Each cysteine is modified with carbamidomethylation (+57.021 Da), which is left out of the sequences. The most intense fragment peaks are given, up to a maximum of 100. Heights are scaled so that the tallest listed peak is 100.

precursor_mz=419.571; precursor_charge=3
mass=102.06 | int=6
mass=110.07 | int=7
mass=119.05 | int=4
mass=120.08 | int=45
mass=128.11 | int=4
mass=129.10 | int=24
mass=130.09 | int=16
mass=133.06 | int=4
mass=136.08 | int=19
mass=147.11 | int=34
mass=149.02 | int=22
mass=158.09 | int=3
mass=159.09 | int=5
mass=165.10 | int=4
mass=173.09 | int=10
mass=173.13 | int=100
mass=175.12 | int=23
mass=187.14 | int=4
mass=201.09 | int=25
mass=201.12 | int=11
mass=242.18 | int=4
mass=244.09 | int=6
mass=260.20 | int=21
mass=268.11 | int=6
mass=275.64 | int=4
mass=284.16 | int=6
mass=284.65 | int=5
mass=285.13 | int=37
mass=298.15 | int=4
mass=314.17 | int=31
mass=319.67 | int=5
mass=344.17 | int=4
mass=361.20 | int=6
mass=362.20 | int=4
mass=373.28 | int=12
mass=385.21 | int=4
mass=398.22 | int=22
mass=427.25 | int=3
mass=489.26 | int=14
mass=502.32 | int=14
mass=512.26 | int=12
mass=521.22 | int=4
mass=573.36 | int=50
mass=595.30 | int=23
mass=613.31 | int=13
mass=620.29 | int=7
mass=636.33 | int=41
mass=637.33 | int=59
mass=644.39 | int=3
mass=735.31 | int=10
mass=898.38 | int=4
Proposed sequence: FHLNTAAELLK
Chance of being right: 99%
Mods: none; Theoretical neutral mass: 1255.6925 Da; Share of listed intensity explained: 48%; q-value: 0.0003; Observed mass: 1255.691 Da; Order taken from the database: F1-H2
Peak annotations: 147.11 y_1; 260.20 y_2; 373.28 y_3; 187.14 y_3++; 502.32 y_4; 573.36 y_5; 644.39 y_6; 285.13 b_2; 398.22 b_3; 512.26 b_4; 613.31 b_5; 129.10 y_1-H2O; 130.09 y_1-NH3; 242.18 y_2-H2O; 595.30 b_5-H2O; 298.15 b_5-H2O++; 314.17 int. AEL; 385.21 int. AAEL; 427.25 int. AELL; 102.06 imm E; 110.07 imm H; 120.08 imm F

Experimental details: Cleavage enzyme: trypsin. Instrument = Q Exactive.